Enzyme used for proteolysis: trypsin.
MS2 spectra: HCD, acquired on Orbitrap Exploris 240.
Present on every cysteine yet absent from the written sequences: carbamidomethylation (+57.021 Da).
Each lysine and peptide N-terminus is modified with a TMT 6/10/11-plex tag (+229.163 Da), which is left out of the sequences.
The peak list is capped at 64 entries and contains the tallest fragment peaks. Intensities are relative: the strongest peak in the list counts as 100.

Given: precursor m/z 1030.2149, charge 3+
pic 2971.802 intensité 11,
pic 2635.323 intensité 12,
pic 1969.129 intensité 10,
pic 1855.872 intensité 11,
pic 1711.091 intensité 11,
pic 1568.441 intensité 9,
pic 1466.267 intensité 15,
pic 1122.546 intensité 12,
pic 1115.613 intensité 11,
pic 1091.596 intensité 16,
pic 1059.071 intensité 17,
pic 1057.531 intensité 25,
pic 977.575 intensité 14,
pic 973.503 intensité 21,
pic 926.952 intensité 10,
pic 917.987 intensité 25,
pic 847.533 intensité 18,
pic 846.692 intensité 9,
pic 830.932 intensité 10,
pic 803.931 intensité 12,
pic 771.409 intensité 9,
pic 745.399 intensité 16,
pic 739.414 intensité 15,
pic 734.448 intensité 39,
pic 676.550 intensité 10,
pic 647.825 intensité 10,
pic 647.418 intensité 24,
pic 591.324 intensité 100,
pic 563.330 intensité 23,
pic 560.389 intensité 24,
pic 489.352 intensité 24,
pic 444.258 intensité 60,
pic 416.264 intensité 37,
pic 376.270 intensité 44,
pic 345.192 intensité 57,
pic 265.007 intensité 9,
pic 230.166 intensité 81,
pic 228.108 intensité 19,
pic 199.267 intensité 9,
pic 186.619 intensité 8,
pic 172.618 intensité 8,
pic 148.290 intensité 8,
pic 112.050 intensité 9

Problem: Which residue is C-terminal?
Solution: K, that is, lysine.

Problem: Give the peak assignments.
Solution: y1+ = 376.270 | y2+ = 489.352 | y3+ = 560.389 | y4+ = 647.418 | y5+ = 734.448 | y6+ = 847.533 | y8+ = 1091.596 | b1+ = 345.192 | b2+ = 444.258 | b3+ = 591.324 | b5+ = 745.399 | b7+ = 973.503 | b9++ = 739.414 | b10++ = 803.931 | b12++ = 917.987 | a2+ = 416.264 | a3+ = 563.330 | whole tag = 230.166

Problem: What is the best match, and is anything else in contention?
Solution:
#1 DVFPGIDFKEVEYDELSSALK	0.99

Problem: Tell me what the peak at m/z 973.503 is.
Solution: m/z: 973.503 | Ion: b7+ | Description: the first 7 residues (DVFPGID), charge 1+

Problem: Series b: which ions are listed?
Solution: b1, b2, b3, b5, b7, b9, b10 and b12.

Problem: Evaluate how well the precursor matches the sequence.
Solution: m/z (calc) = 1030.2281; error = -12.8 ppm.

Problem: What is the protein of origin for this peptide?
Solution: Cytoplasmic dynein 2 heavy chain 1 (Dync2h1, Q45VK7), residues 1924 to 1944.